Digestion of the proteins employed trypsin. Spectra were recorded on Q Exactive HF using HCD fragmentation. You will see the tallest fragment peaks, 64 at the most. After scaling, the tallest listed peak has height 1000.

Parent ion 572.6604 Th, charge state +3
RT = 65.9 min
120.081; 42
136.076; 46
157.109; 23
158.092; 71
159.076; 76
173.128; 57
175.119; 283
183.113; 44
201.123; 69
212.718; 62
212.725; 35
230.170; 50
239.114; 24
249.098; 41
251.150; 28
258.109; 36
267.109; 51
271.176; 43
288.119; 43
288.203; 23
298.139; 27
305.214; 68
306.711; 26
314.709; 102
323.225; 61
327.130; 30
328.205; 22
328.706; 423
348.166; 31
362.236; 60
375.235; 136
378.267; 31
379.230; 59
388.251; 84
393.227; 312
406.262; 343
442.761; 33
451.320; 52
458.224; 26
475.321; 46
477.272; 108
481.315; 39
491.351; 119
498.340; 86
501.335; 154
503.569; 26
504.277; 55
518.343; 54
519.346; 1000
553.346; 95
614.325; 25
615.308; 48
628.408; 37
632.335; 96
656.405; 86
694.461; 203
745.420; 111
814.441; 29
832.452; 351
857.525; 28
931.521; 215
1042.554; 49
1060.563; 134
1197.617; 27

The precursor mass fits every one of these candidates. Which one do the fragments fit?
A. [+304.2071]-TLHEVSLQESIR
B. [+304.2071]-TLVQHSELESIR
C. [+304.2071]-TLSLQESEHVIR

Candidate A: [+304.2071]-TLHEVSLQESIR. Count of matched b and y ions: 16 for A, 7 for B and 5 for C.

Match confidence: almost certain
Peak labels: y(1)-H2O 157.109, y(1)-NH3 158.092, SL-CO internal 173.128, y(1) 175.119, SL-H2O internal 183.113, SL internal 201.123, HE-CO internal 239.114, HE-H2O internal 249.098, LH internal 251.150, QE internal 258.109, HE internal 267.109, y(2)-NH3 271.176, y(2) 288.203, tag ion 305.214, b(3) 2+ 328.706, y(3) 375.235, a(1) 378.267, b(4) 2+ 393.227, b(1) 406.262, b(5) 2+ 442.761, SLQE internal 458.224, b(6)-H2O 2+ 477.272, a(2) 491.351, b(2)-H2O 501.335, y(4) 504.277, b(2) 519.346, y(5)-H2O 614.325, y(5)-NH3 615.308, a(3) 628.408, y(5) 632.335, b(3) 656.405, y(6) 745.420, y(7)-H2O 814.441, y(7) 832.452, y(8) 931.521, y(9)-H2O 1042.554, y(9) 1060.563, y(10) 1197.617